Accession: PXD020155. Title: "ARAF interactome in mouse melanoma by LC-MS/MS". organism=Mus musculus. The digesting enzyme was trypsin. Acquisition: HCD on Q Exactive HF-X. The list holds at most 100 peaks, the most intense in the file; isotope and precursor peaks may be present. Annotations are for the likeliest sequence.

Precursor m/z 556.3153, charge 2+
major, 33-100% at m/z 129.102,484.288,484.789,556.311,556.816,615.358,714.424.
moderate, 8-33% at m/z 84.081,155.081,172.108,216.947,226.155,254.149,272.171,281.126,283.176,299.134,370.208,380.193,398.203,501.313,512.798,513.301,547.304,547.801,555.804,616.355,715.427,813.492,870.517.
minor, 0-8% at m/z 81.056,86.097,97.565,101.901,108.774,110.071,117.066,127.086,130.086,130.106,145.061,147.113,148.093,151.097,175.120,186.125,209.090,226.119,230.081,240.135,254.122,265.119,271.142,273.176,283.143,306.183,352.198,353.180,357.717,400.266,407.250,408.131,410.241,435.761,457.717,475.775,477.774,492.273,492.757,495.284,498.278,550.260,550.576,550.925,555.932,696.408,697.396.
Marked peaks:
ion	m/z
K-NH3 immonium	84.081
a(2)	117.066
int GP-CO	127.086
b(2)	145.061
int GP	155.081
y(1)	175.120
int KP	226.155
int PGV	254.149
a(4)	271.142
y(2)	272.171
y(2) 13C	273.176
b(4)-H2O	281.126
b(4)	299.134
y(6)(2+)	357.717
a(5)	370.208
b(5)-H2O	380.193
b(5)	398.203
y(3)	400.266
y(7)(2+)	407.250
y(8)(2+)	435.761
y(9)-NH3(2+)	475.775
y(9)(2+)	484.288
y(9)(2+) 13C	484.789
y(4)	501.313
y(10)(2+)	512.798
y(10)(2+) 13C	513.301
p-H2O(2+)	547.304
p-H2O(2+) 13C	547.801
p(2+)	556.311
p(2+) 13C	556.816
y(5)	615.358
y(5) 13C	616.355
y(6)-H2O	696.408
y(6)-NH3	697.396
y(6)	714.424
y(6) 13C	715.427
y(7)	813.492
y(8)	870.517
Peptide candidates:
  SGPGVVNTKPR (99%)
Elemental formula: C47H82N16O15 | Matched intensity: 76% | Species: Mus musculus | Residues whose order the peaks leave open: none